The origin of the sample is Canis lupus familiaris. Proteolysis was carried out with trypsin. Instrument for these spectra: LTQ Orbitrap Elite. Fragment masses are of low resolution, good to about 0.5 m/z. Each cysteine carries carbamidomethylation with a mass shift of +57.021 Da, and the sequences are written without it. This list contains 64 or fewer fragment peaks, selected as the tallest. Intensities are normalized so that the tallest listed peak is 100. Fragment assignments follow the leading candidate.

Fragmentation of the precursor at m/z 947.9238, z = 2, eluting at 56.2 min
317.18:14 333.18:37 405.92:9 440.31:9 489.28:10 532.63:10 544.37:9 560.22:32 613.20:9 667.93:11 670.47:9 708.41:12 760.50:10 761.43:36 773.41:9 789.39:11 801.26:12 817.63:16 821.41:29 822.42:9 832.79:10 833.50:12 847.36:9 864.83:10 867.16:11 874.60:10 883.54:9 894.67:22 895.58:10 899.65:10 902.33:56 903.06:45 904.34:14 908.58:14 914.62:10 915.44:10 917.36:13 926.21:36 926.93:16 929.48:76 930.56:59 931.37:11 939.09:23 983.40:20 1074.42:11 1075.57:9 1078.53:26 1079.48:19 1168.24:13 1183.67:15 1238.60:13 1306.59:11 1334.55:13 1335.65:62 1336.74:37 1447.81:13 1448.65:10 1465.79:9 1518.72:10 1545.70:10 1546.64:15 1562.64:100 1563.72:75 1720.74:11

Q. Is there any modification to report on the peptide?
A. No, there is none to report.

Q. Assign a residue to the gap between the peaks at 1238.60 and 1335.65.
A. The peaks are 97.05 apart, matching proline (P) with residue mass 97.05.

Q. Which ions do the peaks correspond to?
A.
333.18 y3 +ASR
821.41 y7
1078.53 y9 +PC
1238.60 y10 +C
1335.65 y11 +P
560.22 b5
1074.42 b9
1334.55 b11 +PY
667.93 b11(2+)
1562.64 b13 +ID
1720.74 b15 +AS
1545.70 b13-NH3
789.39 a7
939.09 parent-H2O(2+)
822.42 y7 M+1
1075.57 b9 M+1
1079.48 y9 M+1
1336.74 y11 M+1
1563.72 b13 M+1

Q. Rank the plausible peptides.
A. ATACRPCPCPYIDASR
Posterior probability: 0.99
Close rivals: none close

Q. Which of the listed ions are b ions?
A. b5, b9, b11, b13 and b15.